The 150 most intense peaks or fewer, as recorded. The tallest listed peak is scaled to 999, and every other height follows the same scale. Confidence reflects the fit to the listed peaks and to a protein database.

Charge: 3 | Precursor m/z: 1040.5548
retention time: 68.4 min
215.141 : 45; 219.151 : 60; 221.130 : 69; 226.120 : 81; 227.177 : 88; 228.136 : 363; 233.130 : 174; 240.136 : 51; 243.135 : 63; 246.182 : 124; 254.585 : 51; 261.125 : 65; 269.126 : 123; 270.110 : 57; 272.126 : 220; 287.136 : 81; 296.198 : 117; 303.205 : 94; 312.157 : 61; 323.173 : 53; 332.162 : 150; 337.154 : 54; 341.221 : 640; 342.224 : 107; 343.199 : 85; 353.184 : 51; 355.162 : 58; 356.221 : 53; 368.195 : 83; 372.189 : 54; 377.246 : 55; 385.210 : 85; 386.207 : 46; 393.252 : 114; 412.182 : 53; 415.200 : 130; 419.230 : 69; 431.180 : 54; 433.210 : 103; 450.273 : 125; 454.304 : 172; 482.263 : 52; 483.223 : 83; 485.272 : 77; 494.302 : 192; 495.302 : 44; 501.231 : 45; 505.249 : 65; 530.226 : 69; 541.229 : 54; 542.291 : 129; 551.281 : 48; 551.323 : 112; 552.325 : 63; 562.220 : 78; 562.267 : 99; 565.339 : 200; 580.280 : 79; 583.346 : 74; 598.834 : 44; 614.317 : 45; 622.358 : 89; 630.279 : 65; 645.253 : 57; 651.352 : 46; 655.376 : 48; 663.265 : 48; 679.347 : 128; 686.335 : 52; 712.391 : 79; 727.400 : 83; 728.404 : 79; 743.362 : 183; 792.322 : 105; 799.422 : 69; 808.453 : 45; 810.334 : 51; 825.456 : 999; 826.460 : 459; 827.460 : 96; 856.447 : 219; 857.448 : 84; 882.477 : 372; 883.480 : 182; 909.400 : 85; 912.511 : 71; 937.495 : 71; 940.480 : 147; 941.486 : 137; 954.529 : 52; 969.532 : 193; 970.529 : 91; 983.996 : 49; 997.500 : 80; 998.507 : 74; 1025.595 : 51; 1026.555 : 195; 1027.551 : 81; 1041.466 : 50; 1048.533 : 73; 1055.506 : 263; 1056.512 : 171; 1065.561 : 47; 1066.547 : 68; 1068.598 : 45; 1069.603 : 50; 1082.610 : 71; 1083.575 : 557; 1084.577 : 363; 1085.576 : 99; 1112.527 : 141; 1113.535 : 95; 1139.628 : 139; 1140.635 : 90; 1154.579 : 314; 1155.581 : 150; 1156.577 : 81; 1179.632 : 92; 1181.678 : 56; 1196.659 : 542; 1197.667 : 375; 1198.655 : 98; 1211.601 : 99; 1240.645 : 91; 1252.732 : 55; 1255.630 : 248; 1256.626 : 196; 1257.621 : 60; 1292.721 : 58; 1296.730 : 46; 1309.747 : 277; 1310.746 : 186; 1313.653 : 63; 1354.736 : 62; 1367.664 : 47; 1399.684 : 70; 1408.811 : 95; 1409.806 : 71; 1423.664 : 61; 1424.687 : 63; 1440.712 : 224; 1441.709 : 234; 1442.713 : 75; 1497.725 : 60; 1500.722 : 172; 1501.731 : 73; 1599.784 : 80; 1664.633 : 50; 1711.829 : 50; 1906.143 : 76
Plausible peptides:
- NIILEEGK[Carbamidomethyl]EILVGDVGQTVDDPYATFVK: toss-up, 50%
- NIILE[Carbamidomethyl]EGKEILVGDVGQTVDDPYATFVK: long shot, 10%
- NIILEEGKE[Carbamidomethyl]ILVGDVGQTVDDPYATFVK: long shot, 5%
- NIILEE[Carbamidomethyl]GKEILVGDVGQTVDDPYATFVK: long shot, 5%
Matched peaks for the first candidate: 215.14: internal LE-CO, 227.18: internal II, 228.14: b2, 233.13: internal PY-CO, 243.14: internal LE, 246.18: y2, 261.13: internal PY, 269.13: internal GQT-H2O, 272.13: internal VGD, 287.14: internal GQT, 332.16: internal PYA, 341.22: b3, 342.22: b3 M+1, 356.22: internal ILE, 372.19: internal EGK[Carbamidomethyl], 385.21: internal LVGD, 386.21: internal VGQT, 393.25: y3, 419.23: internal ATFV, 431.18: internal TVDD, 433.21: internal PYAT, 454.30: b4, 483.22: internal YATF, 485.27: internal GK[Carbamidomethyl]EI, 494.30: y4, 495.30: y4 M+1, 501.23: internal EEGK[Carbamidomethyl], 542.29: b9++, 565.34: y5, 580.28: internal PYATF, 583.35: b5, 598.83: b10++, 655.38: b11++, 679.35: internal PYATFV, 712.39: b6, 825.46: y7, 826.46: y7 M+1, 827.46: y7 M+2, 937.50: b8-NH3, 940.48: y8, 941.49: y8 M+1, 954.53: b8, 1055.51: y9, 1056.51: y9 M+1, 1065.56: b9-H2O, 1066.55: b9-NH3, 1083.58: b9, 1084.58: b9 M+1, 1085.58: b9 M+2, 1154.58: y10, 1155.58: y10 M+1, 1156.58: y10 M+2, 1179.63: b10-NH3, 1196.66: b10, 1197.67: b10 M+1, 1255.63: y11, 1256.63: y11 M+1, 1257.62: y11 M+2, 1292.72: b11-NH3, 1309.75: b11, 1310.75: b11 M+1, 1408.81: b12, 1409.81: b12 M+1, 1440.71: y13, 1441.71: y13 M+1, 1442.71: y13 M+2, 1711.83: y16

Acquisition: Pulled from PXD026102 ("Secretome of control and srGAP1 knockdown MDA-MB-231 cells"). The material is from Homo sapiens. Sample conditions: strain: MDA-MB-231; material: conditioned medium (secretome); health: breast cancer; time: 48 h conditioning. Protein cleavage by trypsin. The measurements were made on Q Exactive HF.